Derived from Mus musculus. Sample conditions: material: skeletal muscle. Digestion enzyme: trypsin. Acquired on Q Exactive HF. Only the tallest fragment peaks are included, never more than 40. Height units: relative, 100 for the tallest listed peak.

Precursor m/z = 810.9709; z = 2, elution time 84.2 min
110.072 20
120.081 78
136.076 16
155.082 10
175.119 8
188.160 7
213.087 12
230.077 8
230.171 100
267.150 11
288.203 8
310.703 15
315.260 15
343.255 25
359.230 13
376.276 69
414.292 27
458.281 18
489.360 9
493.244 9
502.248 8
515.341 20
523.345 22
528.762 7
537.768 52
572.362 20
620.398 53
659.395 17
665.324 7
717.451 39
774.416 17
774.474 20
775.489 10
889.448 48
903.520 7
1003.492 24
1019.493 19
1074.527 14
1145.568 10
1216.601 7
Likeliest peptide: (+229.16)-IDMSLDDIIK(+229.16) - 0.99
Modifications: a TMT 6/10/11-plex tag on the N-terminus and a TMT 6/10/11-plex tag on K10
Theoretical neutral mass: 1619.9210 Da
Precursor mass error: +3.9 ppm
Intensity explained: 28%
Protein match: UAP56-interacting factor (Fyttd1, Q91Z49)
Position in protein: 30-39
Protein's organism: Mus musculus
Order not fixed by the main ion series: M3-D7
Peaks accounted for: {"whole tag": 230.171, "a1": 315.260, "b1": 343.255, "y1": 376.276, "b2": 458.281, "y2": 489.360, "b7": 1019.493}